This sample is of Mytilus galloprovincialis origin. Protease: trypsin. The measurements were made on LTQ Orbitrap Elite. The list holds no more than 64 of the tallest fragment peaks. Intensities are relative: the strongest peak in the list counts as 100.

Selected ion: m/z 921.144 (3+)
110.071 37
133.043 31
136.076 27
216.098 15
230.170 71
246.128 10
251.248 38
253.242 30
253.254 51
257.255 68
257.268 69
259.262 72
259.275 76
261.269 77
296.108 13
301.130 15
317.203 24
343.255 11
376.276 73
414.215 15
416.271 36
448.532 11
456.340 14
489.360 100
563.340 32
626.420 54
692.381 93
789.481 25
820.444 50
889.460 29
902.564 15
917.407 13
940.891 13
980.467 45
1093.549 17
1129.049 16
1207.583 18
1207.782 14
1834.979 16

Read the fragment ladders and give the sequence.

With a charge of 3+, the precursor at m/z 921.144 amounts to 2760.410 Da as a neutral molecule.

Reading from the C-terminal end, the y series starts at water plus a proton (19.018):
y1 376.276: +357.258 = K(+229.16)
y2 489.360: +113.084 = L/I
y3 626.420: +137.060 = H
y4 789.481: +163.061 = Y
y5 902.564: +113.083 = L/I
The whole peptide (MH+) lies 1858.85 above the last y ion, matching a gap that this step does not resolve

The b-ion series, read from the N-terminus, with a start of 1.007 (one proton):
b1 317.203: +316.196 = S with the terminal +229.16
b2 416.271: +99.068 = V
b3 563.340: +147.069 = F
b4 692.381: +129.041 = E
b5 820.444: +128.063 = Q
b6 980.467: +160.023 = C(+57.02)
b7 1093.549: +113.082 = L/I
b8 1207.583: +114.034 = N

Given the precursor mass, the b ion at 1207.583 and the y ion at 902.564 break bonds that are 652.28 apart: a gap that this step does not resolve

Partial sequence: [+229.1629]-SVFEQC[+57.0215]LN<652.28>LYHLK[+229.1629]. L stands for leucine or isoleucine, which have the same mass.

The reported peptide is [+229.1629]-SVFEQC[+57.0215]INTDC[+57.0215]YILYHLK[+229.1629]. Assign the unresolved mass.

The gap of 652.28 is TDC[+57.0215]YI, calculated 652.253.
The peptide's calculated mass is 2760.402 Da.

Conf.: 99%
Marked peaks:
- 376.28: y1
- 489.36: y2
- 626.42: y3
- 789.48: y4
- 902.56: y5
- 317.20: b1
- 416.27: b2
- 563.34: b3
- 692.38: b4
- 820.44: b5
- 980.47: b6
- 1093.55: b7
- 1207.58: b8
- 216.10: internal NT
- 301.13: internal YH
- 414.22: internal LYH
- 110.07: Imm-H
- 133.04: Imm-C(cam)
- 136.08: Imm-Y
- 230.17: cleaved tag